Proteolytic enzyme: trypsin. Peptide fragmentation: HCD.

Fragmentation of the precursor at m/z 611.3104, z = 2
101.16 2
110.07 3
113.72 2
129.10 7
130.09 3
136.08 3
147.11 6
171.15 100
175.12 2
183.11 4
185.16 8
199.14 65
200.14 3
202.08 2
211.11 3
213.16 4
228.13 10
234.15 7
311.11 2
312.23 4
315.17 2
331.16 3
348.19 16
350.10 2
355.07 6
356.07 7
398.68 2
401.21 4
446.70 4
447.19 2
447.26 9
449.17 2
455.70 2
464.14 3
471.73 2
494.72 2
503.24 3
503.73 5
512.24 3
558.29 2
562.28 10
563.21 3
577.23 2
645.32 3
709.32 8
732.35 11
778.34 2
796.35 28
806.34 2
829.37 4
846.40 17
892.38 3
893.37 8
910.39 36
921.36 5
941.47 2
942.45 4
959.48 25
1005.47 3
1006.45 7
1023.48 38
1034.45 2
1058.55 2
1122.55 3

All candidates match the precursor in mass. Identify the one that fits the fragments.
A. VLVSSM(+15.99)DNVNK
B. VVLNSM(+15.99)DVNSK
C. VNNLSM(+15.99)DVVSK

Selected: B, VVLNSM(+15.99)DVNSK. The matched b and y ions number 6 for A, 15 for B and 3 for C.

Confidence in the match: high
Annotation: 129.10 (y1-H2O+), 130.09 (y1-NH3+), 147.11 (y1+), 171.15 (a2+), 185.16 (internal VL-CO), 199.14 (b2+), 200.14 (internal LN-CO), 202.08 (internal NS), 213.16 (internal VL), 228.13 (internal LN), 234.15 (y2+), 312.23 (b3+), 315.17 (internal LNS), 331.16 (y3-NH3+), 348.19 (y3+), 350.10 (internal SM(+15.99)D), 398.68 (y7++), 446.70 (y8-H2O++), 447.19 (y8-NH3++), 447.26 (y4+), 449.17 (internal SM(+15.99)DV), 455.70 (y8++), 464.14 (internal NSM(+15.99)D), 503.24 (y9-H2O++), 503.73 (y9-NH3++), 512.24 (y9++), 562.28 (y5+), 645.32 (y6-CH4SO+), 709.32 (y6+), 732.35 (y7-CH4SO+), 778.34 (y7-H2O+), 796.35 (y7+), 846.40 (y8-CH4SO+), 892.38 (y8-H2O+), 893.37 (y8-NH3+), 910.39 (y8+), 959.48 (y9-CH4SO+), 1005.47 (y9-H2O+), 1006.45 (y9-NH3+), 1023.48 (y9+), 1058.55 (y10-CH4SO+), 1122.55 (y10+)